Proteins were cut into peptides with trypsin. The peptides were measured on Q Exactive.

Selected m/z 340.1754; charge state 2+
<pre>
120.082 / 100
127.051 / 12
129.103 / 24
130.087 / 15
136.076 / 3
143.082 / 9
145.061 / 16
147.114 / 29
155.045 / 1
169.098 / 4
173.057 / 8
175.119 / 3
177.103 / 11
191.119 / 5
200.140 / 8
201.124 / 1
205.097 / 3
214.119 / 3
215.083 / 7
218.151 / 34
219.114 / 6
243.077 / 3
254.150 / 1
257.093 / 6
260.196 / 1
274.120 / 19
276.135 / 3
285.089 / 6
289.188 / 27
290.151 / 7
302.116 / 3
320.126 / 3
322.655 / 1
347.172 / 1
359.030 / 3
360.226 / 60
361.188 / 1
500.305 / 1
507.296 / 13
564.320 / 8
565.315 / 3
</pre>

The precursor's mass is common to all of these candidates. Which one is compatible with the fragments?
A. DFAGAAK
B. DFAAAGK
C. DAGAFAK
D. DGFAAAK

Answer: D

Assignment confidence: near certain, 99%
Fragment ions:
120.08,immonium F
129.10,y1-H2O
130.09,y1-NH3
143.08,internal AA
145.06,a2
147.11,y1
155.05,b2-H2O
173.06,b2
177.10,internal GF-CO
191.12,internal FA-CO
200.14,y2-H2O
201.12,y2-NH3
205.10,internal GF
214.12,internal AAA
218.15,y2
219.11,internal FA
254.15,y5++
276.14,internal GFA
289.19,y3
290.15,internal FAA
302.12,b3-H2O
320.13,b3
347.17,internal GFAA
360.23,y4
361.19,internal FAAA
507.30,y5
564.32,y6